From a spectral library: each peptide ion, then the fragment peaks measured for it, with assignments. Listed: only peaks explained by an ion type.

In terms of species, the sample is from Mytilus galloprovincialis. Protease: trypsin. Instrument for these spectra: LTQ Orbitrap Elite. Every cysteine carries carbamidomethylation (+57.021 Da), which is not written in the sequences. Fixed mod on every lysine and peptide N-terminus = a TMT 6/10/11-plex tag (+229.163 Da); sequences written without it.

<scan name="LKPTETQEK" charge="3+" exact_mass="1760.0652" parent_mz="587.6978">
<mz>230.170 315.260 343.255 376.276 505.319 514.332 616.350 633.378 672.518 700.512 734.426 863.467 964.512 1027.654 1043.554 1044.540 1061.570 1418.823</mz>
<rel_int>100 19 21 17 15 3 5 10 9 14 15 6 7 2 3 2 41 3</rel_int>
<ann>"whole tag" "a1" "b1" "y1" "y2" "b5++" "y3-NH3" "y3" "a2" "b2" "y4" "y5" "y6" "b5" "y7-H2O" "y7-NH3" "y7" "y8"</ann>
</scan>
Probability: 99%

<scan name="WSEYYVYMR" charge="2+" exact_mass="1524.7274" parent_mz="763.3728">
<mz>104.053 136.076 158.092 175.119 230.170 289.133 306.159 380.146 416.248 452.195 469.225 503.282 604.332 632.325 731.355 767.394 795.388 894.417 930.454 958.450 1023.459 1110.485</mz>
<rel_int>7 100 11 44 91 13 13 21 12 7 7 15 13 47 8 20 66 11 12 27 8 17</rel_int>
<ann>"imm(M)" "imm(Y)" "y1-NH3" "y1" "whole tag" "y2-NH3" "y2" "int. SEY" "b1" "y3-NH3" "y3" "b2" "a3" "b3" "y5" "a4" "b4" "y6" "a5" "b5" "y7" "y8"</ann>
</scan>
Probability: 99%